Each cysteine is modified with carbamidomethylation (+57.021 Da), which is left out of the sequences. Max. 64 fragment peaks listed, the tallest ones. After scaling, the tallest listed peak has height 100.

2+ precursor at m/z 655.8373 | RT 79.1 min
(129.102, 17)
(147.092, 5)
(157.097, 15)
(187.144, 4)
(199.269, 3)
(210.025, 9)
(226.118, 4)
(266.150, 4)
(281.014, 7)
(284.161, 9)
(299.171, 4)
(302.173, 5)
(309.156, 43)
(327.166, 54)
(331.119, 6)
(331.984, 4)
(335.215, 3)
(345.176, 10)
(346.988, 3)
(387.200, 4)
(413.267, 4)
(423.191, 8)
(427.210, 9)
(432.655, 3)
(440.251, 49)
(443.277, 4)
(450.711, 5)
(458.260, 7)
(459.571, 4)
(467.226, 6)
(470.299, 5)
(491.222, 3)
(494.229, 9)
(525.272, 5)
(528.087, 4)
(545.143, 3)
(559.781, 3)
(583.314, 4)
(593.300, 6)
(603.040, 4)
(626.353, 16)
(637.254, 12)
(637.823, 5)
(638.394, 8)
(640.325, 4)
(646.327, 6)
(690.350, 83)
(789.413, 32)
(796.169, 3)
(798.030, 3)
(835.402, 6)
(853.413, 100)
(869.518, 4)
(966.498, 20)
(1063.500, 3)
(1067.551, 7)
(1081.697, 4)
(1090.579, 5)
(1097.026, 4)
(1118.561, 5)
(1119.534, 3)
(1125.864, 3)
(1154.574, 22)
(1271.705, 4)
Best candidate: (carb)-ISTIYPVAM(ox)EK - probable
Modifications: carbamylation on the N-terminus and oxidation on M9
Formula: C58H95N13O19S
Calculated monoisotopic mass: 1309.6588 Da
Precursor mass error: +1.0 ppm
Explained intensity: 69%
Backbone bonds with an ion: 8 of 10
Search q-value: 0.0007
Precursor neutral mass: 1309.660 Da
Residues whose order the peaks leave open: M9-K11
Peaks accounted for:
853.413,y7
690.350,y6
327.166,b3-H2O
440.251,b4-H2O
789.413,y7-CH4SO
1154.574,y10
966.498,y8
129.102,a1
626.353,y6-CH4SO
157.097,b1
345.176,b3
494.229,y4
427.210,y7++
284.161,int(STI-H2O)
423.191,y3
458.260,b4
1067.551,y9
835.402,y7-H2O
593.300,y5
1090.579,y10-CH4SO
525.272,y9-H2O++
302.173,int(STI)
226.118,b2-H2O

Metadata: Material from Dehalococcoides mccartyi CBDB1 was analysed. The sample: strain: CBDB1; material: cells; medium: carbonate-buffered synthetic medium with acetate, hydrogen and 1,2,3-trichlorobenzene. Peptides were produced with trypsin as the protease.